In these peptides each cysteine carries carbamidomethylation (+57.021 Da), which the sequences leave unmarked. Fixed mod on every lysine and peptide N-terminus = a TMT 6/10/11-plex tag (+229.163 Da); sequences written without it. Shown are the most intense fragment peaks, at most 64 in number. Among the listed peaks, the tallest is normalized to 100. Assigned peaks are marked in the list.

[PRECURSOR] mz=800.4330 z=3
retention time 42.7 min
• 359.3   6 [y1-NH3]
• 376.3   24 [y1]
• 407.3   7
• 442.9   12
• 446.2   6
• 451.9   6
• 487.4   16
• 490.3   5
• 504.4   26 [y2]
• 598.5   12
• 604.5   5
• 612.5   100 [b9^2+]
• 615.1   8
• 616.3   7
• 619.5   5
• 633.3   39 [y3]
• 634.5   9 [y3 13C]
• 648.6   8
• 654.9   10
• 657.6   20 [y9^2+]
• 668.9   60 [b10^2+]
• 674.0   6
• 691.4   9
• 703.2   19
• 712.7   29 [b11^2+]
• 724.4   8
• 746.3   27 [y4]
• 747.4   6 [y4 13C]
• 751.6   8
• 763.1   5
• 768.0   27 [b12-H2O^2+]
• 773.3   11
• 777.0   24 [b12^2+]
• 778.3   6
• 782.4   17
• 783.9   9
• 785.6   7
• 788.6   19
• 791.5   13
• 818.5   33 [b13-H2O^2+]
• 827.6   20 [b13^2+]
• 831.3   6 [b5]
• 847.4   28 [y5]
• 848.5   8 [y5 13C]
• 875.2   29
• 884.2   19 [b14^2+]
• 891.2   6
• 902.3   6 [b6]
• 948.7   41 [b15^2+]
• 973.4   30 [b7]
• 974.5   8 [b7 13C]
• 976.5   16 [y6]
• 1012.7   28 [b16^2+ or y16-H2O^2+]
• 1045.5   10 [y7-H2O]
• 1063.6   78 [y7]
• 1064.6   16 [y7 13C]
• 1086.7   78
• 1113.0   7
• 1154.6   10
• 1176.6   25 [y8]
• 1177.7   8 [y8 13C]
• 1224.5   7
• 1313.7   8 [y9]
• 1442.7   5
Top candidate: QEEQSAAIHISETLEQK (prob. 99%)
Elemental formula: C97[13C]8H173N25[15N]2O36
Calculated monoisotopic mass: 2398.2746 Da
Precursor error: +1.1 ppm
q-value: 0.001
From protein: Band 4.1-like protein 3 (EPB41L3, Q9Y2J2)

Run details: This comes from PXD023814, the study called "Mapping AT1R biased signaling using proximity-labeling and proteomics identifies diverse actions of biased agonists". Sample: Homo sapiens. Experimental condition: material: cells (streptavidin-enriched proximity-labeled proteins); genotype: doxycycline-inducible AT1R-APEX overexpression; extract: biotin-streptavidin enrichment; method: TMT multiplexed labeling, Orbitrap. Proteolysis was carried out with trypsin. Note that fragmentation was by CID. Expect fragment mass errors of up to 0.5 m/z.